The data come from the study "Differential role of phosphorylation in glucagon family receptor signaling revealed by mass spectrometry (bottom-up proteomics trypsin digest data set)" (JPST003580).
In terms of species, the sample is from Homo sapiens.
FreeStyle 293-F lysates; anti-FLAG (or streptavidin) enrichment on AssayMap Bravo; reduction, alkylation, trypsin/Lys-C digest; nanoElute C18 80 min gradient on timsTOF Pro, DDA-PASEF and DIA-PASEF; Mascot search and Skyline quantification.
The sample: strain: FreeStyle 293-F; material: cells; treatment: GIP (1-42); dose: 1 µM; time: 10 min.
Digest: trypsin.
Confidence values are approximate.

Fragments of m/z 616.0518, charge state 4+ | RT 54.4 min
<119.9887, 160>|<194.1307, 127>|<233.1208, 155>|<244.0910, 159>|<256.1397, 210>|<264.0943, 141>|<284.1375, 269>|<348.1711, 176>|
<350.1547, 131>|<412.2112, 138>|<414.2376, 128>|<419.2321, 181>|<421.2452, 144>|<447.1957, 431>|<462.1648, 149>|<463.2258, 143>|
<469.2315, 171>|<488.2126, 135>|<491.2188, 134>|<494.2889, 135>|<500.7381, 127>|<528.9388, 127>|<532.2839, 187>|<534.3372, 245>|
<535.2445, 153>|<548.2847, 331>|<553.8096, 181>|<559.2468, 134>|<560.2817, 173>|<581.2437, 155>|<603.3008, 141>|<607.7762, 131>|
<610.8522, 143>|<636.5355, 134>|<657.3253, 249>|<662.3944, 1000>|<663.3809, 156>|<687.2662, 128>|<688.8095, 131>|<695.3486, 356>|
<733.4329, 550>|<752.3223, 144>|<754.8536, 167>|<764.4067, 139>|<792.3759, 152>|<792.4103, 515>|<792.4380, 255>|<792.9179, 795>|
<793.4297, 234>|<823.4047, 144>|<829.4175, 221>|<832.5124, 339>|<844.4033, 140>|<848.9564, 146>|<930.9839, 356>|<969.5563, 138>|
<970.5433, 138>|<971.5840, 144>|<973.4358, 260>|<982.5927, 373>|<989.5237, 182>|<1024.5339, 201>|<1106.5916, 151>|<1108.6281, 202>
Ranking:
1. ASC[+57.0215]PWYLPWH[+57.0215]HHVAAGFVLR (confidence 30%)
2. ASC[+57.0215]PWYLPWHH[+57.0215]HVAAGFVLR (confidence 5%)
These differ only in where the modification sits.
Neutral mass: 2460.178 Da
Explained peaks (best match): 534.3372 is y_4, 553.8096 is y_10²⁺, 560.2817 is int. PWYL, 662.3944 is y_6, 733.4329 is y_7, 792.4103 is y_13²⁺, 792.9179 is y_13²⁺ 13C, 848.9564 is y_14²⁺, 969.5563 is y_9